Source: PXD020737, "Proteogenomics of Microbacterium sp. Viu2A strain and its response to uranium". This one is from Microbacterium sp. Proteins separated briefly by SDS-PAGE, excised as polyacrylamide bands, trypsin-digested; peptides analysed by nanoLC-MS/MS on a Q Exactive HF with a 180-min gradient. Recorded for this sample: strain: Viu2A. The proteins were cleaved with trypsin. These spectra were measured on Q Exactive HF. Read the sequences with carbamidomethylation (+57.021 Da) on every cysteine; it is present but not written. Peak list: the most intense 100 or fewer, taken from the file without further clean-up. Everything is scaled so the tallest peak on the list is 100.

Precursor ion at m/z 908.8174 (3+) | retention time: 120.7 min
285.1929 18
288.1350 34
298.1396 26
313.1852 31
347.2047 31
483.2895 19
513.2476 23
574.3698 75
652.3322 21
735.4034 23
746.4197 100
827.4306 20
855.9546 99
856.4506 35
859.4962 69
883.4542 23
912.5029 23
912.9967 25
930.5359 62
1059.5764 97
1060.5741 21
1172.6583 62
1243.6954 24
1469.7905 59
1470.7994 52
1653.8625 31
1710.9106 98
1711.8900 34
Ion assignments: 347.2047 is y3 +TAR; 574.3698 is y5 +KV; 746.4197 is y7 +GD; 859.4962 is y8 +L; 930.5359 is y9 +A; 1059.5764 is y10 +E; 1172.6583 is y11 +I; 1243.6954 is y12 +A; 1469.7905 is y14 +PE; 735.4034 is y14^2; 1653.8625 is y16 +PS; 827.4306 is y16^2; 1710.9106 is y17 +G; 855.9546 is y17^2; 912.5029 is y18^2 +I; 483.2895 is b6; 883.4542 is b9-18; 288.1350 is int TW; 298.1396 is int PEA; 856.4506 is y17^2+i; 912.9967 is y18^2+i; 1060.5741 is y10+i; 1470.7994 is y14+i
Peptide candidates: {"AIIGAGMTWIGPSPEAIEALGDKVTAR": "very strong, 99%"}
Precursor error: -0.5 ppm | Bond coverage: 13 of 26 | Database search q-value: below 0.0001 | Neutral mass: 2723.430 Da | Order not shown by the fragments: A1-G6, M7-W9, P12-S13, P14-E15, G21-D22, K23-V24, T25-R27